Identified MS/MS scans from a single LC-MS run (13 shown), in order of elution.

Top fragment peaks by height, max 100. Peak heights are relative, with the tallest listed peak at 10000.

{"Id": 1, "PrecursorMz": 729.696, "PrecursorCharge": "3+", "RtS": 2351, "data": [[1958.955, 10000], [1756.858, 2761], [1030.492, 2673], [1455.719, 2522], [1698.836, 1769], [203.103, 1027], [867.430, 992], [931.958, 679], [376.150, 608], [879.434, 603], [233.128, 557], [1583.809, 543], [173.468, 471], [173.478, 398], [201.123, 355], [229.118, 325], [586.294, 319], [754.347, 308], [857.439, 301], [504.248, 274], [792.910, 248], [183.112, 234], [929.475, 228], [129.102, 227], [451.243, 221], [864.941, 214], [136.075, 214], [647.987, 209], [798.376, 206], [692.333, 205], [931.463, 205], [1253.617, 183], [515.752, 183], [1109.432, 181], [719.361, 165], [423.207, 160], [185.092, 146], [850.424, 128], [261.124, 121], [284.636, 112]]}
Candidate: IDPYDKPNTIYIERHEPS
Est. probability: 99%
Monoisotopic mass: 2186.0644 Da
Source protein: Sortilin-related receptor (SORL1, Q92673)
Taxon: Homo sapiens
Neutral mass: 2186.066 Da
Residues whose order the peaks leave open: I1-D2, P7-I10, E13-E16, P17-S18
Identified fragments:
1958.955  y16
1030.492  y8
1455.719  y12
1698.836  y14
203.103  y2
867.430  y7
376.150  internal-DPY
233.128  internal-PY-CO
1583.809  y13
201.123  a2
229.118  b2
754.347  y6
504.248  internal-PYDK
136.075  Imm-Y
931.463  y15^2+
515.752  y8^2+
719.361  y12-H2O^2+
423.207  internal-ERH
185.092  y2-H2O
261.124  internal-PY

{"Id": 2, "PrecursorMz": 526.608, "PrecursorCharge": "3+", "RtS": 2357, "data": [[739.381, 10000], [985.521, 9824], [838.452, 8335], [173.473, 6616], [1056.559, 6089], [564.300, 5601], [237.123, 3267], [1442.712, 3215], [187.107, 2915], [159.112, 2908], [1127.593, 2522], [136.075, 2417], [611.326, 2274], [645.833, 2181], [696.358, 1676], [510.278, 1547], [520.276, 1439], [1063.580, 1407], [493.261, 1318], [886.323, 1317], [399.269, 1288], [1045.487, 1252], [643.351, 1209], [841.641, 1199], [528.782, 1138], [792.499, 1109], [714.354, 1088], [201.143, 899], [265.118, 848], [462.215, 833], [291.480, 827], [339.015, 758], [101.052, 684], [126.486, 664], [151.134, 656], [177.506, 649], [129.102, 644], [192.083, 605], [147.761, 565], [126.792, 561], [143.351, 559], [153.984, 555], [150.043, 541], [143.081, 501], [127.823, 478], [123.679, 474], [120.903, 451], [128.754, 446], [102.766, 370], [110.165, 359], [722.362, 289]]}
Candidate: VSTYAAFVQTHRPT
Est. probability: 99%
Monoisotopic mass: 1576.7998 Da
Source protein: HLA class II histocompatibility antigen, DP alpha 1 chain (HLA-DPA1, P20036)
Taxon: Homo sapiens
Neutral mass: 1576.802 Da
Residues whose order the peaks leave open: V1-S2, H11-T14
Identified fragments:
739.381  y6
985.521  y8
838.452  y7
1056.559  y9
564.300  y10^2+
237.123  internal-TY-CO
187.107  b2
159.112  a2
1127.593  y10
136.075  Imm-Y
611.326  y5
645.833  y11^2+
696.358  y12^2+
510.278  y4
493.261  y8^2+
528.782  y9^2+
265.118  internal-TY
143.081  internal-AA

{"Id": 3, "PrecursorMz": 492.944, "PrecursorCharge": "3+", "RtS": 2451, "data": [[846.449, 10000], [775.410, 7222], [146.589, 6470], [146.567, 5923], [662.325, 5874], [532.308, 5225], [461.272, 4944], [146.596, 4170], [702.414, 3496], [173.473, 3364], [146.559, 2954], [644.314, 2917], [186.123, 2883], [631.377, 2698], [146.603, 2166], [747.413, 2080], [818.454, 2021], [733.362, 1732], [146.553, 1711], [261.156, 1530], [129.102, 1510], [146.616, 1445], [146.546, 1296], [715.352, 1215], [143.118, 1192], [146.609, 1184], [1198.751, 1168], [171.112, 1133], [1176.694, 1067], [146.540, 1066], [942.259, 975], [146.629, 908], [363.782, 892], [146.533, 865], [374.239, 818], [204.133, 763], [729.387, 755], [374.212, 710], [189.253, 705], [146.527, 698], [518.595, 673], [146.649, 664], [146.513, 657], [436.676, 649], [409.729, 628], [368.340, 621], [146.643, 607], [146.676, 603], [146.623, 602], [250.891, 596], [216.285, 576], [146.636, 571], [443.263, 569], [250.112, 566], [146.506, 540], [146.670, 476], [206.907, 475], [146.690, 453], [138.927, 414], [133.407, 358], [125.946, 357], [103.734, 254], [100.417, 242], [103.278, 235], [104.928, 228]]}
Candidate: GPRSYTIAVASLGKG
Est. probability: 99%
Monoisotopic mass: 1475.8096 Da
Source protein: Alpha-galactosidase A (GLA, P06280)
Taxon: Homo sapiens
Neutral mass: 1475.810 Da
Residues whose order the peaks leave open: G1-T6, K14-G15
Identified fragments:
846.449  b8
775.410  b7
662.325  b6
532.308  y6
461.272  y5
702.414  y8
644.314  b6-H2O
186.123  y2-H2O
631.377  y7
747.413  a7
818.454  a8
261.156  y3
143.118  internal-AV-CO
171.112  internal-AV
374.239  y4
204.133  y2
443.263  y5-H2O

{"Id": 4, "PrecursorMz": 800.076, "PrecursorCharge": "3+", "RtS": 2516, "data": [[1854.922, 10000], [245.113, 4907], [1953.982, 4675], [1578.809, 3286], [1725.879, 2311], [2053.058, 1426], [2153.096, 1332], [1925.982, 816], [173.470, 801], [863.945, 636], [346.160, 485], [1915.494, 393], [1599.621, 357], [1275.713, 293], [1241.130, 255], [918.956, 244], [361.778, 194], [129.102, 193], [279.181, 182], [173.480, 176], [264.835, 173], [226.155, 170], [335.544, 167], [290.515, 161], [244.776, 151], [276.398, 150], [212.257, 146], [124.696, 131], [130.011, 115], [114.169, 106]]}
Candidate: KPAPVQKPPSSGTSSEFEVVTPE
Est. probability: 90%
Monoisotopic mass: 2397.2064 Da
Source protein: TNFAIP3-interacting protein 1 (TNIP1, Q15025)
Taxon: Homo sapiens
Neutral mass: 2397.206 Da
Residues whose order the peaks leave open: K1-P2, A3-T13, S14-E16, P22-E23
Identified fragments:
1854.922  b18
245.113  y2
1953.982  b19
1578.809  b16
1725.879  b17
2053.058  b20
1925.982  a19
346.160  y3
1275.713  b13
918.956  b18-H2O^2+
279.181  b3-H2O
226.155  b2

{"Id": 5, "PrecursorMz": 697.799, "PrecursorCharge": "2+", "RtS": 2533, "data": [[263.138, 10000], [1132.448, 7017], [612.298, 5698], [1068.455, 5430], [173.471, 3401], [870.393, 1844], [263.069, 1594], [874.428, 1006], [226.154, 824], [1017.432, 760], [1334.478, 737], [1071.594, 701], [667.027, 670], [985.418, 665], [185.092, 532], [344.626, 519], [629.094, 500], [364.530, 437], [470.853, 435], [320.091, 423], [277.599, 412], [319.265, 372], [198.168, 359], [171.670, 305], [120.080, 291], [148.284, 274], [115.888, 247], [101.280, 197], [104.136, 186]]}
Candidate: M[Oxidation]DGGGSPKGDVDPF
Est. probability: 90%
Monoisotopic mass: 1393.5820 Da
Source protein: Sodium/potassium-transporting ATPase subunit gamma (FXYD2, P54710)
Taxon: Homo sapiens
Neutral mass: 1393.583 Da
Residues whose order the peaks leave open: M1-D2, G4-S6, P7-V11, P13-F14
Identified fragments:
263.138  y2
1132.448  b12
612.298  internal-PKGDVD
1068.455  b12-CH4SO
263.069  b2
874.428  y8
226.154  internal-PK
1017.432  b11
185.092  internal-SP
320.091  b3
120.080  Imm-F

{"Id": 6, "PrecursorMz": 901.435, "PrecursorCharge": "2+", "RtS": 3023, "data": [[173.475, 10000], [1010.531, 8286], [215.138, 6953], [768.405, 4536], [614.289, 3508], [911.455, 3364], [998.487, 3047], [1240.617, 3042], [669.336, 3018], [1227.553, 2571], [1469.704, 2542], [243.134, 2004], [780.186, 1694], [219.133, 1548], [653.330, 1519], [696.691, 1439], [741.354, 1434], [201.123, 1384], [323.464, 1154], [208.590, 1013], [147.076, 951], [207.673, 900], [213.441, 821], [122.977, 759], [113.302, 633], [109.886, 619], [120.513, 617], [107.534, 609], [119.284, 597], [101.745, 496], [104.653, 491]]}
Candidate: LEPTYHGIVTENDNTV
Est. probability: 90%
Monoisotopic mass: 1800.8530 Da
Source protein: Calsyntenin-1 (CLSTN1, O94985)
Taxon: Homo sapiens
Neutral mass: 1800.855 Da
Residues whose order the peaks leave open: L1-E2, P3-H6, G7-I8, T10-E11, N12-D13, T15-V16
Identified fragments:
1010.531  b9
215.138  a2
911.455  b8
1240.617  b11
669.336  internal-PTYHGI
1469.704  b13
243.134  b2
219.133  y2
741.354  b6
201.123  y2-H2O

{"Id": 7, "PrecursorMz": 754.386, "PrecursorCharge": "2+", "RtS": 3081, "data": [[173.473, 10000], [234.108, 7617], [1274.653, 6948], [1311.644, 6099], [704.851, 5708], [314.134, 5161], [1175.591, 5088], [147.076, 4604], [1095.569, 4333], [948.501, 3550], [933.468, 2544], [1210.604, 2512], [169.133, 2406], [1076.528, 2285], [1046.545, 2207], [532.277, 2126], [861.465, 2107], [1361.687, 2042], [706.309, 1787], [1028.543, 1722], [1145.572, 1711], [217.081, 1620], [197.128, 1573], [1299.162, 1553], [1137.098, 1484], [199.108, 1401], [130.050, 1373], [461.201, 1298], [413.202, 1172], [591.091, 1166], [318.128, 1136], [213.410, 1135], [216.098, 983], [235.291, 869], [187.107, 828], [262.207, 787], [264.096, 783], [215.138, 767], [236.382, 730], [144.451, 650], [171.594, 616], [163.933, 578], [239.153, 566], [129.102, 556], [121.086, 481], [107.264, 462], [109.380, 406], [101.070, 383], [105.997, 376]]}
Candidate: VPTDFSSAKIEVSQ
Est. probability: 99%
Monoisotopic mass: 1506.7566 Da
Source protein: Leukocyte surface antigen CD47 (CD47, Q08722)
Taxon: Homo sapiens
Neutral mass: 1506.757 Da
Residues whose order the peaks leave open: S7-K9
Identified fragments:
234.108  y2
1274.653  b12
1311.644  y12
704.851  y13^2+
314.134  internal-PTD
1175.591  b11
147.076  y1
1095.569  y10
948.501  y9
933.468  b9
1210.604  y11
169.133  a2
1046.545  b10
861.465  y8
1361.687  b13
1028.543  b10-H2O
217.081  y2-NH3
197.128  b2
199.108  internal-PT
130.050  y1-NH3
461.201  internal-PTDF
413.202  b4
216.098  y2-H2O
187.107  internal-VS
101.070  Imm-Q

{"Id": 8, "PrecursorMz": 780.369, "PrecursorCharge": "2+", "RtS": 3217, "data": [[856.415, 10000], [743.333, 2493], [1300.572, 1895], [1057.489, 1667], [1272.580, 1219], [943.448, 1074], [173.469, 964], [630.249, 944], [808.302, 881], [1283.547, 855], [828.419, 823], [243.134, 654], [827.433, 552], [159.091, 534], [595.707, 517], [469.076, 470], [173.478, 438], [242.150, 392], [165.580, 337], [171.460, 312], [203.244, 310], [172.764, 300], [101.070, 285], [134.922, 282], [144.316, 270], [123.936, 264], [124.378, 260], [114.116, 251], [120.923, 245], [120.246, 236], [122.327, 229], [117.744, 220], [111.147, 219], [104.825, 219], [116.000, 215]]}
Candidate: DDQRDLISNNEQL
Est. probability: 99%
Monoisotopic mass: 1558.7223 Da
Source protein: HLA class II histocompatibility antigen gamma chain (CD74, P04233)
Taxon: Homo sapiens
Neutral mass: 1558.723 Da
Residues whose order the peaks leave open: D1-D5, N10-E11, Q12-L13
Identified fragments:
856.415  b7
743.333  b6
1300.572  b11
1057.489  b9
1272.580  a11
943.448  b8
630.249  b5
1283.547  b11-NH3
828.419  a7
243.134  y2-NH3
242.150  y2-H2O
101.070  Imm-Q

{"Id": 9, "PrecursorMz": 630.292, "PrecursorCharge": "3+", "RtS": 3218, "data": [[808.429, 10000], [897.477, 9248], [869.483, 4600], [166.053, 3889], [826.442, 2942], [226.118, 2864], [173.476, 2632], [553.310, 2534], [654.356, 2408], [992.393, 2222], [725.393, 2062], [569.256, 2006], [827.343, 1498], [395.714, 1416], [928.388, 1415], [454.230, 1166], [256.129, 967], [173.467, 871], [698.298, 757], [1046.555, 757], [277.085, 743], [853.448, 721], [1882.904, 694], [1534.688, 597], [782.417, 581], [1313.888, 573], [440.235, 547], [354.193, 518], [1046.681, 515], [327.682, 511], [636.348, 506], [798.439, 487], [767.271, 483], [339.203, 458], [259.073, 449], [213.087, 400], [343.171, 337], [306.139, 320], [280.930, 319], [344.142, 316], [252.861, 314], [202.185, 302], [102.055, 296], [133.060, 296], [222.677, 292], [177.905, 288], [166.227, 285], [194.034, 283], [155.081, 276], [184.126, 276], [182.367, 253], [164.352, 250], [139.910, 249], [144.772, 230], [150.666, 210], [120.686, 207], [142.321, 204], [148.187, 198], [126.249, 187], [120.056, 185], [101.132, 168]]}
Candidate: DRAPLTATAPQLDDEEM[Oxidation]
Est. probability: 99%
Monoisotopic mass: 1887.8520 Da
Source protein: Marginal zone B- and B1-cell-specific protein (MZB1, Q8WU39)
Taxon: Homo sapiens
Neutral mass: 1887.854 Da
Residues whose order the peaks leave open: D1-A3, P4-L5, P10-Q11, L12-E16
Identified fragments:
808.429  b8-H2O
897.477  b9
869.483  a9
166.053  y1
826.442  b8
226.118  internal-PQ
553.310  b5
654.356  b6
992.393  y8
725.393  b7
569.256  internal-PQLDD
928.388  y8-CH4SO
454.230  internal-PQLD
698.298  internal-PQLDDE
277.085  y2-H2O
440.235  b9-H2O^2+
354.193  b7-H2O^2+
327.682  b6^2+
636.348  b6-H2O
767.271  y6
339.203  internal-PQL
343.171  b3
344.142  internal-LDD
102.055  Imm-E

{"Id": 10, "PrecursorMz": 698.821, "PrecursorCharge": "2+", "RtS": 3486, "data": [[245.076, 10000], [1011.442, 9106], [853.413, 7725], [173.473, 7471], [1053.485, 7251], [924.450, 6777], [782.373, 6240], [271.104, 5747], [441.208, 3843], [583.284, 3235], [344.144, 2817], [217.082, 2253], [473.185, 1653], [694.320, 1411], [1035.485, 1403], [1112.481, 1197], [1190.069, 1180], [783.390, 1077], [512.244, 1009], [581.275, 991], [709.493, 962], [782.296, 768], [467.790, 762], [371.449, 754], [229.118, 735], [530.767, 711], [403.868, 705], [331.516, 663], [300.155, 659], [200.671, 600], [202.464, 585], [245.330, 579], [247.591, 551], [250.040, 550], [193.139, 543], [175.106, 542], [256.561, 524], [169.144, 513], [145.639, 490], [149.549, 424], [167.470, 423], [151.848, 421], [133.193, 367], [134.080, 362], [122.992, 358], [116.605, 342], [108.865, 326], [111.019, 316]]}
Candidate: DEVEAAAQAAGIHD
Est. probability: 99%
Monoisotopic mass: 1395.6266 Da
Source protein: ATP-binding cassette sub-family B member 6 (ABCB6, Q9NP58)
Taxon: Homo sapiens
Neutral mass: 1395.627 Da
Residues whose order the peaks leave open: D1-E2, A7-Q8, G11-I12, H13-D14
Identified fragments:
245.076  b2
853.413  y9
1053.485  y11
924.450  y10
782.373  y8
271.104  y2
441.208  y4
583.284  y6
344.144  b3
217.082  a2
473.185  b4
1035.485  y11-H2O
512.244  y5
229.118  internal-EV
300.155  internal-VEA

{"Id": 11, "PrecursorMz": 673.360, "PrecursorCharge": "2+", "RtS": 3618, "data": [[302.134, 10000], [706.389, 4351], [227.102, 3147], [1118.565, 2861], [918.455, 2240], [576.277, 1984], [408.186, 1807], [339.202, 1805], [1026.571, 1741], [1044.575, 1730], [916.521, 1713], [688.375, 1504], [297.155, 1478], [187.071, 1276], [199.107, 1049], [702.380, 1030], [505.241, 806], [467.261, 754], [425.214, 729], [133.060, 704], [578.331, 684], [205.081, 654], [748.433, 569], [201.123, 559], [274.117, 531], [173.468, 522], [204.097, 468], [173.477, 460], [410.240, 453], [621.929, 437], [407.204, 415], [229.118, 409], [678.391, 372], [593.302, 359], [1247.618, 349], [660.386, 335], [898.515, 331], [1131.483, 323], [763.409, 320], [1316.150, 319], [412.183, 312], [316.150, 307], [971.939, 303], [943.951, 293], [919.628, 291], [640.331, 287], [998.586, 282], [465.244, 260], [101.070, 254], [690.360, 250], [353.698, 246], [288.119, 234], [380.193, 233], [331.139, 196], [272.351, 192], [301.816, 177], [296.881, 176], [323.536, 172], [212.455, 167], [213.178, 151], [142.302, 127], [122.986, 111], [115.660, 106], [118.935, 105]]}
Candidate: QPAQPALPIQPEG
Est. probability: 99%
Monoisotopic mass: 1344.7038 Da
Source protein: Type 2 phosphatidylinositol 4,5-bisphosphate 4-phosphatase (PIP4P2, Q8N4L2)
Taxon: Homo sapiens
Neutral mass: 1344.705 Da
Residues whose order the peaks leave open: Q1-A3, P5-A6, P8-I9, E12-G13
Identified fragments:
302.134  y3
706.389  b7
227.102  internal-PE
576.277  b6-NH3
408.186  b4-NH3
339.202  internal-PIQ
1026.571  b10-H2O
1044.575  b10
916.521  b9
688.375  b7-H2O
297.155  b3
187.071  y2-H2O
199.107  internal-PE-CO
505.241  b5-NH3
425.214  b4
578.331  internal-PAQPAL
205.081  y2
410.240  internal-QPAL
407.204  b4-H2O
678.391  a7
593.302  b6
898.515  b9-H2O
412.183  y4-H2O
640.331  y6
465.244  internal-PAQPA
101.070  a1

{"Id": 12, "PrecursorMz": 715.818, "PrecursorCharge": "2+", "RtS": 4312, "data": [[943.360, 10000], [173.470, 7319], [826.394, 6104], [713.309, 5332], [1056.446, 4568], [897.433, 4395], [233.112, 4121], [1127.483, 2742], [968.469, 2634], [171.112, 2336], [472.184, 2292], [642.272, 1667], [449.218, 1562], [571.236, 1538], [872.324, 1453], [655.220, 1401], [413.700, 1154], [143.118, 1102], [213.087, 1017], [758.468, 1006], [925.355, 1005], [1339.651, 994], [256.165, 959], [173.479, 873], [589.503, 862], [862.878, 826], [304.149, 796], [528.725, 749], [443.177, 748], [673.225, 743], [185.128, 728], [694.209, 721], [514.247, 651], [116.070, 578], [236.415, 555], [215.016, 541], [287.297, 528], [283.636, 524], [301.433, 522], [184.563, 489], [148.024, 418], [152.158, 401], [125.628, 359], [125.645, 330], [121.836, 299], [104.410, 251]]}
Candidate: DDPDTEQAALAAVD
Est. probability: 90%
Monoisotopic mass: 1429.6209 Da
Source protein: Alpha-2-HS-glycoprotein (AHSG, P12763)
Taxon: Bos taurus
Neutral mass: 1429.621 Da
Residues whose order the peaks leave open: D1-E6, Q7-A8, V13-D14
Identified fragments:
943.360  b9
1056.446  b10
233.112  y2
1127.483  b11
642.272  internal-PDTEQA
571.236  internal-PDTEQ
872.324  b8
655.220  b6-H2O
925.355  b9-H2O
256.165  internal-AAL
304.149  y3
443.177  internal-PDTE
673.225  b6

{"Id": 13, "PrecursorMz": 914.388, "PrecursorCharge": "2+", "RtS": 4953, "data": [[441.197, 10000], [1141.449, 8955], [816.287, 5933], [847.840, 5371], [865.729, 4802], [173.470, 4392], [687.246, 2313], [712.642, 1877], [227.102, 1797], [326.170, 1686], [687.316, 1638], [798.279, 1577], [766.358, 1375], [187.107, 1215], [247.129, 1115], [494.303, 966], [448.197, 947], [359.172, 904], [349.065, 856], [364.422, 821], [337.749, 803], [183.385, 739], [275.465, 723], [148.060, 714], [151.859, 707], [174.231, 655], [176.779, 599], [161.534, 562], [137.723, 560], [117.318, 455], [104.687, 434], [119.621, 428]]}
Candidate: DPESEEEPDLPEVDVE
Est. probability: 90%
Monoisotopic mass: 1826.7582 Da
Source protein: Interferon alpha/beta receptor 2 (IFNAR2, P48551)
Taxon: Homo sapiens
Neutral mass: 1826.761 Da
Residues whose order the peaks leave open: D1-E6, P8-L10, P11-D14
Identified fragments:
441.197  internal-PEVD
1141.449  b10
816.287  b7
687.246  b6
326.170  internal-PDL
687.316  y6
798.279  b7-H2O
247.129  y2
148.060  y1

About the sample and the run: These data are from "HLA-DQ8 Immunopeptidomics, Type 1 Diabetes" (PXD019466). The material is from Homo sapiens. Peptides presented by HLA-DQ8 were immunopurified from one EBV-transformed B lymphoblastoid cell line to identify linear, spliced and modified peptides. The design is a single sample split into HPLC fractions, with no comparison between conditions. Cells lysed, HLA-DQ purified with anti-DQ antibody (SPV-L3), peptides eluted with acetic acid, RP-HPLC fractionated, concatenated fractions analysed by nanoLC on Orbitrap Fusion, data-dependent acquisition. Conditions of this sample: material: B lymphoblastoid cells (EBV-transformed), HLA-DQ8 immunopurified peptides; extract: anti-HLA-DQ immunoaffinity, acid elution. There was no protease digestion in this experiment. The experiment used Orbitrap Fusion as its mass spectrometer.